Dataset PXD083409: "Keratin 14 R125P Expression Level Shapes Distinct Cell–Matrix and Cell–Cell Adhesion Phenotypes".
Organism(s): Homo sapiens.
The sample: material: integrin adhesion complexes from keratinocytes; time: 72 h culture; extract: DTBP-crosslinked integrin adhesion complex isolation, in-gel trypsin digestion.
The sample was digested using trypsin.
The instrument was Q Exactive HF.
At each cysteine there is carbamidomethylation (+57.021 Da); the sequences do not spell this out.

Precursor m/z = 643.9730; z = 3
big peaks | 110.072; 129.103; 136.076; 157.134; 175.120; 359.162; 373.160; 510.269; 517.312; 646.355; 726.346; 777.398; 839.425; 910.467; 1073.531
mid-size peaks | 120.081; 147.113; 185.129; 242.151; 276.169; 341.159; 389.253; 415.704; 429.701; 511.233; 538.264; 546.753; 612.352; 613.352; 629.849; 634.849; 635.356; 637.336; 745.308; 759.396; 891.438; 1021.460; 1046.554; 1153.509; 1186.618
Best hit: LAESHVESAS[Formyl]NMEQLTR (uncertain); alternatively LAESHVES[Formyl]ASNMEQLTR (uncertain)
The peaks do not settle the modification site.
From protein: Laminin subunit gamma-2 (LAMC2, Q13753)
Protein positions: 764-780
Precursor neutral mass: 1928.897 Da
Peak assignments (best match):
immonium H	110.072
a2	157.134
y1	175.120
b2	185.129
int. QL	242.151
y2	276.169
y3	389.253
a5	510.269
b10-H2O++	511.233
y4	517.312
b5	538.264
b6	637.336
y5	646.355
y6	777.398
y7	891.438
b10-H2O	1021.460
b11	1153.509